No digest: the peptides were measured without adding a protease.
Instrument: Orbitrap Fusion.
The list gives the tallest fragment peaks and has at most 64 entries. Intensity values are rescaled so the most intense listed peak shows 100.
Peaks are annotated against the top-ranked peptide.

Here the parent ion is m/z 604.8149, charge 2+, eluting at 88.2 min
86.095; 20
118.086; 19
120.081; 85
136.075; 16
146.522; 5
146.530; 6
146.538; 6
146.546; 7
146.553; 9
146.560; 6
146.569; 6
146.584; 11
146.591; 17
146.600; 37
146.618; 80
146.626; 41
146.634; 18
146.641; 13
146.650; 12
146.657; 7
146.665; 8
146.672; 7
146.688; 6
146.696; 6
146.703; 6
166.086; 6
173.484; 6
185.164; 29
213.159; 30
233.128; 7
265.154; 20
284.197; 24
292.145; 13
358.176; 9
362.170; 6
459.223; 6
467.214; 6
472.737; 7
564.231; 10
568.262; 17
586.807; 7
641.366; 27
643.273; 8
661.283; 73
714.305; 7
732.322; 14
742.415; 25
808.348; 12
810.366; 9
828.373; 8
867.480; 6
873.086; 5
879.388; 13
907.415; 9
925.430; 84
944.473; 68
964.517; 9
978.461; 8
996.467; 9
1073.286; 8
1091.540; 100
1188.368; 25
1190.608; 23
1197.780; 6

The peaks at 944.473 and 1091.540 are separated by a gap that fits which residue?
The spacing of 147.067 matches phenylalanine (F), whose residue mass is 147.068.

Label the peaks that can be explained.
118.09 → y1+ +V
265.15 → y2+ +F
467.21 → y4+ +SD
568.26 → y5+ +T
828.37 → y7+ +PY
925.43 → y8+ +P
996.47 → y9+ +A
213.16 → b2+ +VI
284.20 → b3+ +A
641.37 → b6+ +PPY
742.42 → b7+ +T
944.47 → b9+ +SD
1091.54 → b10+ +F
362.17 → y3-H2O+
810.37 → y7-H2O+
907.42 → y8-H2O+
978.46 → y9-H2O+
185.16 → a2+
358.18 → int(PPY)
459.22 → int(PPYT)
564.23 → int(PYTSD)
661.28 → int(PPYTSD)
86.10 → immonium L/I
120.08 → immonium F
136.08 → immonium Y

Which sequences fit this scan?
{"VIAPPYTSDFV": "almost certain, 99%"}

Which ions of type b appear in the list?
b2, b3, b6, b7, b9 and b10.

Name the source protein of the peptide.
Negative elongation factor C/D (NELFCD, Q8IXH7), residues 540 to 550.